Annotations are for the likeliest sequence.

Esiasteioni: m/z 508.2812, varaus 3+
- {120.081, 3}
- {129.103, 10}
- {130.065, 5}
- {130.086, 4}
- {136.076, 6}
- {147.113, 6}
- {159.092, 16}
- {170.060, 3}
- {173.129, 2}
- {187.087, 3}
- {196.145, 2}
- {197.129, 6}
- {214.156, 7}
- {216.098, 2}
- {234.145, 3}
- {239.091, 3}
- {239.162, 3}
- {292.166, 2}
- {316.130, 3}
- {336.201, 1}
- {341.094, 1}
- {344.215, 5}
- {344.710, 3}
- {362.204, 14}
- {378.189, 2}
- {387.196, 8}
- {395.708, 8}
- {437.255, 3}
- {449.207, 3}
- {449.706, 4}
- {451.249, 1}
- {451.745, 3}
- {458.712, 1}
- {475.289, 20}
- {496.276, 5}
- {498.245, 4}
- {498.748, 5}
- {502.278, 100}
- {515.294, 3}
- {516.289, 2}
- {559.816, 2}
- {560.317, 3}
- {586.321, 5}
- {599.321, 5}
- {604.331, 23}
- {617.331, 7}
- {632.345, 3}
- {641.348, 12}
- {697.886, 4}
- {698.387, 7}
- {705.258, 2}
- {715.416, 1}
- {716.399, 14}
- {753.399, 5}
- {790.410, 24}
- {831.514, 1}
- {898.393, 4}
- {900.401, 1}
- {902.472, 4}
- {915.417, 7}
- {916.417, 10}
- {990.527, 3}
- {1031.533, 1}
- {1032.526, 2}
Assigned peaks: 502.28 is p-18^3+, 790.41 is y6, 604.33 is y5, 475.29 is y4, 159.09 is imm W, 362.20 is y3, 716.40 is b6-17, 641.35 is y10^2+, 129.10 is y1-18, 395.71 is y6^2+, 214.16 is a2, 617.33 is b5-17, 136.08 is imm Y, 147.11 is y1, 586.32 is y5-18, 902.47 is b7-17, 697.89 is y11^2+, 130.09 is y1-17, 451.75 is b7-17^2+, 990.53 is y8, 316.13 is internal-WE, 632.35 is y10-18^2+, 515.29 is b4-18, 292.17 is internal-YK, 216.10 is internal-SQ, 559.82 is y9^2+, 451.25 is b7-18^2+, 715.42 is b6-18
Likeliest peptide: QLYKTVWEISQK - 0.99
Mods: none | Molecular formula: C71H111N17O20 | Mass error: +1.7 ppm | Protein: Ribonucleoside-diphosphate reductase large subunit (RRM1, P23921) | Location: 678-689 | Stretches of unproven order: T5-V6, S10-Q11

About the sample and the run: Sampled organism(s): Homo sapiens. Digestion enzyme: trypsin. Peptides were fragmented with HCD.